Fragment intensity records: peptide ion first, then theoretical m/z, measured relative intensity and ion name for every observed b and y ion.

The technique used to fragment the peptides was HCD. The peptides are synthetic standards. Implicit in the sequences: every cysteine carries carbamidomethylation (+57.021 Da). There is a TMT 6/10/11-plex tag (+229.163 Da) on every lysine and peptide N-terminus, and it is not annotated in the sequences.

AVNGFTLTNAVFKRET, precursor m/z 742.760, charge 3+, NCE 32
120.07 8 y1
301.21 100 b1
400.28 60 b2
405.21 16 y3
504.81 16 y6++
514.32 24 b3
540.32 20 y7++
571.34 32 b4
597.35 36 y8++
647.87 32 y9++
718.41 68 b5
754.94 24 y11++
819.46 84 b6
856.98 48 y13++
909.54 32 y5
911.53 28 b13++
914.00 100 y14++
932.54 40 b7
963.54 88 y15++
1008.60 32 y6
1033.59 20 b8
1193.68 24 y8
1294.73 24 y9

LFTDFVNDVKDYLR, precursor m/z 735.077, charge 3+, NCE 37
175.12 59 y1
288.20 6 y2
343.25 81 b1
451.27 95 y3
490.32 31 b2
511.81 100 y6++
566.29 10 y4
569.33 9 y7++
591.37 8 b3
626.35 12 y8++
675.88 4 y9++
706.40 98 b4
749.42 67 y10++
806.93 7 y11++
819.47 6 b10++
853.47 40 b5
857.45 19 y12++
876.98 78 b11++
923.55 7 y5
930.99 45 y13++
952.53 14 b6
958.51 12 b12++
1015.06 25 b13++
1066.58 4 b7
1181.60 32 b8
1251.69 17 y8
1280.67 5 b9
1497.83 4 y10
1612.85 4 y11

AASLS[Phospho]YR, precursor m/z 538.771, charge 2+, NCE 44
175.12 100 y1
301.21 30 b1
338.18 22 y2
372.24 34 b2
459.28 67 b3
572.36 20 b4

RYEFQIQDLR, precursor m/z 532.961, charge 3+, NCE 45
175.12 47 y1
193.64 9 b1++
288.20 100 y2
339.69 21 b3++
386.27 4 b1
403.23 4 y3
413.23 7 b4++
477.26 27 b5++
531.29 7 y4
533.80 3 b6++
549.33 1 b2
597.83 2 b7++
644.37 7 y5
655.34 3 b8++
678.38 8 b3
772.43 2 y6
825.45 9 b4
919.50 2 y7
953.50 10 b5
1048.54 1 y8
1066.59 1 b6
1211.61 1 y9

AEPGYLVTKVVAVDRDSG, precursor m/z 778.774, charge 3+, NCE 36
163.07 6 y2
301.21 39 b1
430.25 100 b2
434.20 64 y4
549.23 12 y5
584.32 15 b4
637.87 9 y10++
648.29 6 y6
688.39 18 y11++
709.43 42 b9++
719.33 18 y7
737.92 12 y12++
747.39 33 b5
758.96 39 b10++
794.47 9 y13++
808.49 24 b11++
818.40 18 y8
844.01 18 b12++
860.47 27 b6
893.55 6 b13++
917.47 18 y9
951.06 24 b14++
953.04 73 y16++
959.54 12 b7
1017.56 18 y17++
1274.73 6 y10
1375.77 12 y11

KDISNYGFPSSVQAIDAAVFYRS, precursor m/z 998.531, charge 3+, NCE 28
351.73 8 b2++
408.27 3 b3++
425.21 5 y3
451.79 4 b4++
508.81 8 b5++
572.28 11 y4
590.34 12 b6++
618.85 29 b7++
671.35 7 y5
692.39 100 b8++
742.39 5 y6
784.43 11 b10++
805.91 37 y15++
813.43 14 y7
827.95 15 b11++
877.48 18 b12++
879.45 6 y16++
928.45 19 y8
941.51 21 b13++
977.03 20 b14++
1033.57 6 b15++
1041.54 15 y9
1091.08 9 b16++
1112.57 16 y10
1126.60 4 b17++
1162.12 4 b18++
1179.68 5 b6
1211.65 4 b19++
1236.70 7 b7
1240.63 16 y11
1339.70 4 y12
1383.77 21 b8
1426.73 4 y13
1610.82 14 y15

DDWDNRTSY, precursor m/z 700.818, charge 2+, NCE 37
182.08 14 y1
269.11 9 y2
345.20 29 b1
460.22 72 b2
516.24 11 b6++
526.26 6 y4
610.28 10 b8++
640.30 87 y5
646.30 22 b3
755.33 4 y6
761.33 100 b4
875.37 19 b5
941.41 43 y7
1056.44 23 y8

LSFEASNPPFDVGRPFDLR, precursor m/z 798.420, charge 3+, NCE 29
175.12 6 y1
288.20 100 y2
343.25 7 b1
430.29 3 b2
480.27 15 y8++
577.35 2 b3
647.35 3 y5
706.40 7 b4
708.38 6 y12++
765.40 1 y13++
777.43 5 b5
844.43 3 y15++
864.47 5 b6
873.95 4 b14++
908.95 1 y16++
959.54 2 y8
978.51 15 b7
982.49 1 y17++
1026.00 4 y18++
1053.53 93 b17++
1110.07 3 b18++
1434.71 7 b11

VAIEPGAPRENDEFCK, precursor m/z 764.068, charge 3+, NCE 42
329.24 78 b1
376.28 30 y1
400.28 100 b2
513.36 48 b3
536.31 22 y2
560.84 2 b9++
625.36 3 b10++
642.40 53 b4
682.38 1 b11++
683.37 16 y3
712.35 3 y9++
739.46 2 b5
739.89 11 b12++
747.86 1 y10++
776.37 1 y11++
796.48 15 b6
804.41 2 b13++
812.42 18 y4
824.90 21 y12++
867.51 10 b7
889.42 1 y13++
927.44 5 y5
945.96 2 y14++
981.48 7 y15++
1041.49 4 y6
1170.53 4 y7

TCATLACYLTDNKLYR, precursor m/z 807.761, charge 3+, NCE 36
175.12 38 y1
331.22 18 b1
338.18 9 y2
451.27 7 y3
461.79 100 y5++
491.25 12 b2
519.30 9 y6++
562.29 16 b3
569.82 9 y7++
626.37 9 y8++
663.33 41 b4
707.90 11 y9++
776.42 35 b5
787.91 6 y10++
823.43 10 y11++
847.45 44 b6
879.97 6 y12++
922.57 28 y5
930.50 9 y13++
966.02 10 y14++
986.01 7 b13++
1007.49 31 b7
1037.59 14 y6
1042.55 9 b14++
1046.03 11 y15++
1124.08 23 b15++
1138.64 33 y7
1170.55 14 b8
1251.73 18 y8
1414.79 11 y9
1499.71 19 b11
1574.82 11 y10
1645.86 11 y11
1758.94 4 y12

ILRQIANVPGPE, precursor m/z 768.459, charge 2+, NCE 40
148.06 2 y1
245.11 100 y2
302.13 38 y3
343.25 7 b1
399.19 39 y4
456.34 4 b2
462.81 7 b6++
498.26 2 y5
519.83 50 b7++
569.37 8 b8++
612.44 5 b3
617.90 3 b9++
646.41 3 b10++
740.50 2 b4
853.58 2 b5
924.62 4 b6
1038.66 28 b7
1137.73 6 b8
1193.66 1 y11
1291.80 2 b10

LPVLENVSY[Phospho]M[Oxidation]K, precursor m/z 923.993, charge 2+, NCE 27
343.25 100 b1
376.28 10 y1
440.31 3 b2
523.31 5 y2
539.38 13 b3
652.46 8 b4
752.87 20 y10++
766.34 3 y3
781.50 12 b5
853.37 12 y4
895.55 6 b6
952.44 4 y5
994.61 6 b7
1066.48 7 y6
1081.65 2 b8
1195.53 3 y7
1308.61 3 y8
1471.71 2 b10
1504.73 24 y10